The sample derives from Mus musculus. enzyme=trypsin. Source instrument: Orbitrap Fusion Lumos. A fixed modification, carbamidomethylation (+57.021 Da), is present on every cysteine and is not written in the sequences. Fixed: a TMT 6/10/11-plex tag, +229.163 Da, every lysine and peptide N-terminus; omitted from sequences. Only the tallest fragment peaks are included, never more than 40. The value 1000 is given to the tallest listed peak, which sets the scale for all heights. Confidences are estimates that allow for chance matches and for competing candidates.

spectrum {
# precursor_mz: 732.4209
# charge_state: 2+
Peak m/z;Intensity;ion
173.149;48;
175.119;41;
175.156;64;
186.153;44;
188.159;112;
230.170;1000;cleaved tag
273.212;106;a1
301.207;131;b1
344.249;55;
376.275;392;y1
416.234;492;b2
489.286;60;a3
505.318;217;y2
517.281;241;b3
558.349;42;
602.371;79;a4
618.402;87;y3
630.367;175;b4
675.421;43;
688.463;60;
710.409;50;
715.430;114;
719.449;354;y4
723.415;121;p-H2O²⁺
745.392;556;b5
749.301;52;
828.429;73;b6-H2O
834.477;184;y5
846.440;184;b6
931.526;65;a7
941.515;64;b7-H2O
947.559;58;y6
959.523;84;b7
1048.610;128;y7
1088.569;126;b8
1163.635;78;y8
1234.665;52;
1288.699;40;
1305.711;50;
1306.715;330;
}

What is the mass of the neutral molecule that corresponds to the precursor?
The calculation (m/z − 1.00728) × 2 returns 1462.827 Da.

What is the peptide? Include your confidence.
ADTIDTIEK
Chance of being right: 99%

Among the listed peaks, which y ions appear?
y1, y2, y3, y4, y5, y6, y7 and y8.

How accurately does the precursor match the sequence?
Against the calculated m/z of 732.4215, the error is -0.8 ppm.

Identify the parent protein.
Ubiquitin carboxyl-terminal hydrolase 15 (Usp15, Q8R5H1), residues 155 to 163.

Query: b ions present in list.
b1, b2, b3, b4, b5, b6, b7 and b8.